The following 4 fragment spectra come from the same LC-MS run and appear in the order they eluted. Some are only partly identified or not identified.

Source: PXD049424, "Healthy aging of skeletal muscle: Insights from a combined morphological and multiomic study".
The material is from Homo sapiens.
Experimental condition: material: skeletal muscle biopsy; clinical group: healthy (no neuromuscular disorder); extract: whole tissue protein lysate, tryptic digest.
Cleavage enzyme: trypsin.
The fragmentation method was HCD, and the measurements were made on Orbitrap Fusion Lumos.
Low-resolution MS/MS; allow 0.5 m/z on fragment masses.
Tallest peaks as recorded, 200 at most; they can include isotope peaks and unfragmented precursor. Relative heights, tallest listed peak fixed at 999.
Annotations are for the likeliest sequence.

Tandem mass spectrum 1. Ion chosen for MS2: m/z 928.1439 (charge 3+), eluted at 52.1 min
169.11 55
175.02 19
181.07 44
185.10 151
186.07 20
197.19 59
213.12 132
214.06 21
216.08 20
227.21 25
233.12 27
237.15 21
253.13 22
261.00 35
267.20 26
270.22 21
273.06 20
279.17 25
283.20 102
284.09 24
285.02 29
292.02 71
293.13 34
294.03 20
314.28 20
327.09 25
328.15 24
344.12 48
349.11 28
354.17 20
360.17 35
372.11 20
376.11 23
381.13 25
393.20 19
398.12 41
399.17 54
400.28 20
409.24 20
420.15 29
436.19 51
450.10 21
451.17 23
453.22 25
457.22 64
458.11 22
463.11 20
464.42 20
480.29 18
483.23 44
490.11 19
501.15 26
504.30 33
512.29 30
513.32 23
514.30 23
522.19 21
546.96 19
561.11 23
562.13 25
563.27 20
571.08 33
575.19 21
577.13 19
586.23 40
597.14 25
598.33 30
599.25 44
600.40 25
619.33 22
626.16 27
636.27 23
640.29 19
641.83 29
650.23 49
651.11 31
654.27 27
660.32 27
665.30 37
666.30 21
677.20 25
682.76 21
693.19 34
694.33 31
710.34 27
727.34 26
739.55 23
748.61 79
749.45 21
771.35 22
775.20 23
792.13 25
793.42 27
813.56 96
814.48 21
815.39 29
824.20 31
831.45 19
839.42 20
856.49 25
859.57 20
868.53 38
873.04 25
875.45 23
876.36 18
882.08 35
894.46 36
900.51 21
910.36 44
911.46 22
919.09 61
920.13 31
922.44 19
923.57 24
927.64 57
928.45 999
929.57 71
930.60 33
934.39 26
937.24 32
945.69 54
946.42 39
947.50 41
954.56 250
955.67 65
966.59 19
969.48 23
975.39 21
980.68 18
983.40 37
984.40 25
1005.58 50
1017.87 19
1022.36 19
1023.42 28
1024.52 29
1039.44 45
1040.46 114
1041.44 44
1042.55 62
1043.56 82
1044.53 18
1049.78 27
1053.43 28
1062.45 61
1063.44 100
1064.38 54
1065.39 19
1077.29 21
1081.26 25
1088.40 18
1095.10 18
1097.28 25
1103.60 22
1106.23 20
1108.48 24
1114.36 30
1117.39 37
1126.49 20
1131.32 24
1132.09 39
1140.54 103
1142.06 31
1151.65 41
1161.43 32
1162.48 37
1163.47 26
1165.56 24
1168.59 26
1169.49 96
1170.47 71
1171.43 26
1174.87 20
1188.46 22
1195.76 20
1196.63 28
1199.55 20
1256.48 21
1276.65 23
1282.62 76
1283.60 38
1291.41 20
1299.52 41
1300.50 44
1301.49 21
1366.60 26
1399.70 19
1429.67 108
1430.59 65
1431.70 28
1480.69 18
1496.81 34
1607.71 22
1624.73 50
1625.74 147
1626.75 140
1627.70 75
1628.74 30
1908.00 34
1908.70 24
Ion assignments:
m/z 185.10: a2+
m/z 213.12: b2+
m/z 376.11: b3+
m/z 381.13: y3-H2O+
m/z 399.17: y3+
m/z 400.28: y3+ isotope
m/z 504.30: b4+
m/z 512.29: y4+
m/z 599.25: y5+
m/z 660.32: b6+
m/z 710.34: y6-NH3+
m/z 727.34: y6+
m/z 813.56: y14++
m/z 875.45: b8+
m/z 900.51: b17++
m/z 922.44: prec-H2O+++
m/z 954.56: y17++
m/z 983.40: y8+
m/z 984.40: y8+ isotope
m/z 1022.36: y9-H2O+
m/z 1023.42: y9-NH3+
m/z 1040.46: y9+
m/z 1041.44: y9+ isotope
m/z 1140.54: b11-NH3+ or y21++
m/z 1169.49: y10+
m/z 1170.47: y10+ isotope
m/z 1282.62: y11+
m/z 1283.60: y11+ isotope
m/z 1429.67: y12+
m/z 1430.59: y12+ isotope
m/z 1625.74: y14+
m/z 1626.75: y14+ isotope
m/z 1908.00: y17+
Candidates, best first:
- VIYQGVNTPGQPVFLEGQQQSLHN[+0.9840]K (medium)
- VIYQGVNTPGQPVFLEGQQQ[+0.9840]SLHNK (very low)

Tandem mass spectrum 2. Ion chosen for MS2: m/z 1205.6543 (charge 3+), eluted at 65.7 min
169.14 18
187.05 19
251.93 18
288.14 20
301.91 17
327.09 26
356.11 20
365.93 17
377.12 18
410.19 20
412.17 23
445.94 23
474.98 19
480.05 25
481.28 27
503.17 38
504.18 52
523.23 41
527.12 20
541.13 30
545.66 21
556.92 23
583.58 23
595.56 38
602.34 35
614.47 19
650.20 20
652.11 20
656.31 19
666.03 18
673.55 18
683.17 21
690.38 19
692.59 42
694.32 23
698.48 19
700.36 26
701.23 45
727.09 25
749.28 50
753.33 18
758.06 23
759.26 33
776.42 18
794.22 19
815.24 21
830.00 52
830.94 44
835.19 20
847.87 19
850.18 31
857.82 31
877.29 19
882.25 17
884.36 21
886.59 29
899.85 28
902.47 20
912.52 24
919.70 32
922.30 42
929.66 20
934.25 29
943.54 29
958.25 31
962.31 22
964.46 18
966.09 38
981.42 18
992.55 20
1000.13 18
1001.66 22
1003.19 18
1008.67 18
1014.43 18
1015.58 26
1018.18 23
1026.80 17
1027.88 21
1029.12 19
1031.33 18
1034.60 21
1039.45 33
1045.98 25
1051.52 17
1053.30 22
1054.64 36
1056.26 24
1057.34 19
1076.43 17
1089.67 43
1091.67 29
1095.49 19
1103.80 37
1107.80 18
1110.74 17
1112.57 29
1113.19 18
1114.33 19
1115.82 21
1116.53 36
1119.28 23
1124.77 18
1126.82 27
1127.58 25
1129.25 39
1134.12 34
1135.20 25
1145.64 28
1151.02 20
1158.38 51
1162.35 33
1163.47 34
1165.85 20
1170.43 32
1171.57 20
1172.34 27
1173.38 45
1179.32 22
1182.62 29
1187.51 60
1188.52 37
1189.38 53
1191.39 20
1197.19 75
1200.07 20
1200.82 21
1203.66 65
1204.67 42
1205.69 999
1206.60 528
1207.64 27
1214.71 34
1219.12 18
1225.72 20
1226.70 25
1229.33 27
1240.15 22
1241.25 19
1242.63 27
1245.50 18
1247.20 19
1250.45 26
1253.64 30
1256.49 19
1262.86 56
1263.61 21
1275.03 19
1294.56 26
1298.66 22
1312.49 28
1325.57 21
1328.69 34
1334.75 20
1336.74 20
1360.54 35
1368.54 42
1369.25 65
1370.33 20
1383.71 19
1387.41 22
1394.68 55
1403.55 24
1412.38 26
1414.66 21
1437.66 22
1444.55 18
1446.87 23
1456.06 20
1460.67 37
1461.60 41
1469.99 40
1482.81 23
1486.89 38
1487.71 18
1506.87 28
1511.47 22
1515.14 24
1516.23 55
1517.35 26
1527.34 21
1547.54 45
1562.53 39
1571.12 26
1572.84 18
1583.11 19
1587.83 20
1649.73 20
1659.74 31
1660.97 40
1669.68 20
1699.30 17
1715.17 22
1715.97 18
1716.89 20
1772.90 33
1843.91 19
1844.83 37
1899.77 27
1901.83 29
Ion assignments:
m/z 481.28: b4+
m/z 503.17: y4+
m/z 602.34: y5+
m/z 758.06: b14++
m/z 886.59: b17++
m/z 922.30: y18++
m/z 1076.43: b32+++
m/z 1089.67: b10+
m/z 1116.53: y10+
m/z 1187.51: y11+
m/z 1188.52: y11+ isotope
m/z 1383.71: b13-H2O+
m/z 1460.67: y14+
m/z 1461.60: y14+ isotope
m/z 1506.87: b30++
m/z 1899.77: y19+
Candidates, best first:
- RKPVLPALTINPTIAEGPSPTSEGASEANLVDLQK isolated at M+1 (medium)

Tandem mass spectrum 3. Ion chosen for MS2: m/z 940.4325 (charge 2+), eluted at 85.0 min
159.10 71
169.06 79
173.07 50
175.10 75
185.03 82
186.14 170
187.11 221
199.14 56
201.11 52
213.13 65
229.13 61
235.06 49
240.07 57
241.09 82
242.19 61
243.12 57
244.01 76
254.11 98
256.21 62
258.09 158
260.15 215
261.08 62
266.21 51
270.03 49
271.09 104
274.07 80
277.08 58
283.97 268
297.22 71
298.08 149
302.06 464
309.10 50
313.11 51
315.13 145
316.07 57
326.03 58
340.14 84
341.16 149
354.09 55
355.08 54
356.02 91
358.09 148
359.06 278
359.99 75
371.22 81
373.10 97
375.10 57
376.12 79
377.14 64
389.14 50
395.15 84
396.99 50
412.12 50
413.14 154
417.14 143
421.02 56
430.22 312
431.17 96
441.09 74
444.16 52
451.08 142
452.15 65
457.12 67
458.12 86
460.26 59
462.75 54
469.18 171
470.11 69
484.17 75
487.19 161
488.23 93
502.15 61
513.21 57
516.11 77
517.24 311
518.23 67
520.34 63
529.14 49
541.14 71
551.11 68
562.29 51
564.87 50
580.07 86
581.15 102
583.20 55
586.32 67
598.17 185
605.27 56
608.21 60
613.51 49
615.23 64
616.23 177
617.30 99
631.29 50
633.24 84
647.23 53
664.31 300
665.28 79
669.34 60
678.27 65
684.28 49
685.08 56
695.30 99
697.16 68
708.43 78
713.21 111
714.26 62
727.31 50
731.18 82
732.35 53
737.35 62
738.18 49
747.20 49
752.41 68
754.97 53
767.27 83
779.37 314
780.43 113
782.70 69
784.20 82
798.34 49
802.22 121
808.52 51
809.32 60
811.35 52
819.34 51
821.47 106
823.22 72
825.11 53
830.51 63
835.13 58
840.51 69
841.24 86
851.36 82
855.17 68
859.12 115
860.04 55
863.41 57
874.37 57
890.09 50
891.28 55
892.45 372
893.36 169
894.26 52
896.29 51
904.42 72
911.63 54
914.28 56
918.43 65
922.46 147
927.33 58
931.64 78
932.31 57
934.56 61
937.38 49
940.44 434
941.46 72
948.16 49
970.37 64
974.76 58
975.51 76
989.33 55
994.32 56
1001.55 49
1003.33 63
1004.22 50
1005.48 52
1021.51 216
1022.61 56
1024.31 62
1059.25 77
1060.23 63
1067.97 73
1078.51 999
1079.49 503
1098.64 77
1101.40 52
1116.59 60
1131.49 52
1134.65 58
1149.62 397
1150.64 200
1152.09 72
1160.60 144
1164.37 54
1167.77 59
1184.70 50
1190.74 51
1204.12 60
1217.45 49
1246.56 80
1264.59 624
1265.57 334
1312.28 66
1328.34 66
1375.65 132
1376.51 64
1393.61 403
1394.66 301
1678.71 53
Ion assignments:
m/z 173.07: b2+
m/z 260.15: y2+
m/z 274.07: a3+
m/z 283.97: b3-H2O+
m/z 302.06: b3+
m/z 341.16: b4-H2O+
m/z 359.06: b4+
m/z 359.99: b4+ isotope
m/z 373.10: y3+
m/z 413.14: y4-NH3+
m/z 430.22: y4+
m/z 431.17: y4+ isotope
m/z 469.18: b5-H2O+
m/z 487.19: b5+
m/z 517.24: y5+
m/z 518.23: y5+ isotope
m/z 598.17: b6-H2O+
m/z 616.23: b6+
m/z 633.24: y12++
m/z 664.31: y6+
m/z 665.28: y6+ isotope
m/z 713.21: b7-H2O+
m/z 731.18: b7+
m/z 779.37: y7+
m/z 780.43: y7+ isotope
m/z 784.20: b8-H2O+
m/z 802.22: b8+
m/z 841.24: b9-H2O+
m/z 859.12: b9+
m/z 860.04: b9+ isotope
m/z 892.45: y8+
m/z 893.36: y8+ isotope
m/z 970.37: b10-H2O+
m/z 1021.51: y9+
m/z 1022.61: y9+ isotope
m/z 1078.51: y10+
m/z 1079.49: y10+ isotope
m/z 1101.40: b11+
m/z 1149.62: y11+
m/z 1150.64: y11+ isotope
m/z 1246.56: y12-H2O+
m/z 1264.59: y12+
m/z 1265.57: y12+ isotope
m/z 1375.65: y13-H2O+
m/z 1393.61: y13+
m/z 1394.66: y13+ isotope
Candidates, best first:
- [+27.9949]-SGEGQEDAGELDFSGLLK (low)
- S[+27.9949]GEGQEDAGELDFSGLLK (very low)

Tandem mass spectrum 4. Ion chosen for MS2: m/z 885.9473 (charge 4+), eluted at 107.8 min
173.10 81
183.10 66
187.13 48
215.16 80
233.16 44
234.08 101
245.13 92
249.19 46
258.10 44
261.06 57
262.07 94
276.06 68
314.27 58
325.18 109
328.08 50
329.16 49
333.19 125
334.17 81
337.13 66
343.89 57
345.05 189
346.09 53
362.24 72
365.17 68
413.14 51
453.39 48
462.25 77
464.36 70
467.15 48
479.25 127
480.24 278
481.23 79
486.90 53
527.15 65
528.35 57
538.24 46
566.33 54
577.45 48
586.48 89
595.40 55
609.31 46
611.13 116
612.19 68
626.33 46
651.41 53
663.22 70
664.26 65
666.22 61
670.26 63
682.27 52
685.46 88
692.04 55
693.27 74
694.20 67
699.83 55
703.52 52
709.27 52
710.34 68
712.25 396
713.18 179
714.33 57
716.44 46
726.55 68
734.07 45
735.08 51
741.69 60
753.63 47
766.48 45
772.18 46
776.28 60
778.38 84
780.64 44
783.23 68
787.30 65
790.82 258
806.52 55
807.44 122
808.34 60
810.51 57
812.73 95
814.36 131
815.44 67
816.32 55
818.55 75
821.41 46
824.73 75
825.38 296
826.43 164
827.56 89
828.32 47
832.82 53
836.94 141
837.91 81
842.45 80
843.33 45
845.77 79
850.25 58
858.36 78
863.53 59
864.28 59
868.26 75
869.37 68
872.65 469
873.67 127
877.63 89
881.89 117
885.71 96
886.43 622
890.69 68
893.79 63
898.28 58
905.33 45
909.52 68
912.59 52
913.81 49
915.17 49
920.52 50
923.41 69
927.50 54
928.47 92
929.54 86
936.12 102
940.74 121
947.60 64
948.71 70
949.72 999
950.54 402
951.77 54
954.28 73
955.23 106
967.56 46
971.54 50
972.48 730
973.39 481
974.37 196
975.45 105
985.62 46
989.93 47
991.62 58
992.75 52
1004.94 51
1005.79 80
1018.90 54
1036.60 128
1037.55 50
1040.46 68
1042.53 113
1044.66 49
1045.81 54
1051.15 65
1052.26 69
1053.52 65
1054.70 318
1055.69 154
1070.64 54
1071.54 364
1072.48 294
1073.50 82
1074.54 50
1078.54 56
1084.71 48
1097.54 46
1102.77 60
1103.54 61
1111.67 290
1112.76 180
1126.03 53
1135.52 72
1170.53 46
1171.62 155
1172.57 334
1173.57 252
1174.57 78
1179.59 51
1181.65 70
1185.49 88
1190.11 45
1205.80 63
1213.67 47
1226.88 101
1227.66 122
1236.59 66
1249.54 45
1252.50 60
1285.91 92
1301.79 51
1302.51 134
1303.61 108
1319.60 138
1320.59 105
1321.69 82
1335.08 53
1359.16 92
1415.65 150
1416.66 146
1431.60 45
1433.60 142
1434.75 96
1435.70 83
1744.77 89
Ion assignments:
m/z 187.13: a2+
m/z 215.16: b2+
m/z 258.10: y2-H2O+
m/z 276.06: y2+
m/z 333.19: y3+
m/z 462.25: y4-H2O+
m/z 480.24: y4+
m/z 481.23: y4+ isotope
m/z 538.24: b5-H2O+
m/z 586.48: b10++
m/z 611.13: y5+
m/z 685.46: b6+
m/z 712.25: y6+
m/z 713.18: y6+ isotope
m/z 790.82: y21+++ or b21+++
m/z 807.44: y7-H2O+
m/z 814.36: b7+
m/z 815.44: b7+ isotope
m/z 825.38: y7+
m/z 826.43: y7+ isotope
m/z 836.94: b14++
m/z 872.65: b15++
m/z 927.50: b8+
m/z 949.72: b17++
m/z 972.48: y8+
m/z 973.39: y8+ isotope
m/z 1042.53: b9+
m/z 1053.52: y9-H2O+
m/z 1054.70: b19++
m/z 1071.54: y9+
m/z 1072.48: y9+ isotope
m/z 1111.67: b20++
m/z 1171.62: b10+
m/z 1172.57: y10+
m/z 1173.57: y10+ isotope
m/z 1185.49: y21++ or b21++
m/z 1302.51: b11+
m/z 1303.61: b11+ isotope
m/z 1319.60: y11+
m/z 1320.59: y11+ isotope
m/z 1359.16: b24++
m/z 1415.65: b12+ or y12-H2O+
m/z 1433.60: y12+
m/z 1434.75: y12+ isotope
Candidates, best first:
- VN[+0.9840]VKNEEIDEMIKEAPGPINFTVFLTMFGEK (fairly high)
- VNVKN[+0.9840]EEIDEMIKEAPGPINFTVFLTMFGEK (very low)